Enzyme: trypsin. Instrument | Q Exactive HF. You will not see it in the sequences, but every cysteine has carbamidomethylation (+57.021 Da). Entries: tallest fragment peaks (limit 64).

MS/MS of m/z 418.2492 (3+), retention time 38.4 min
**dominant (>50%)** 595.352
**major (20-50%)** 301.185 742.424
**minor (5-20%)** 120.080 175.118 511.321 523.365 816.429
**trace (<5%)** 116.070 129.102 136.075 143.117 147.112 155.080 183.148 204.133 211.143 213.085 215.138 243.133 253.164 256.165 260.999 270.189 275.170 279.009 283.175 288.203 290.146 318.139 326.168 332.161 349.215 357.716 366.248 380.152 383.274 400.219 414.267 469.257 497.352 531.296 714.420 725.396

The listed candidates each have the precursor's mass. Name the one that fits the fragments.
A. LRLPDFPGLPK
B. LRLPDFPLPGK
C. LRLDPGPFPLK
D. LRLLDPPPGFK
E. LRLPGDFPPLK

Best fit: B

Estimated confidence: confident
Peaks accounted for:
y1: 147.112
y2: 204.133
y3: 301.185
y4: 414.267
y5: 511.321
y5++: 256.165
b2: 270.189
b3: 383.274
b5: 595.352
b6: 742.424
y1-H2O: 129.102
y3-H2O: 283.175
b2-NH3: 253.164
b3-NH3: 366.248
b6-NH3: 725.396
internal PG: 155.080
internal LP-CO: 183.148
internal LP: 211.143
internal PD: 213.085
internal LPD: 326.168
imm(F): 120.080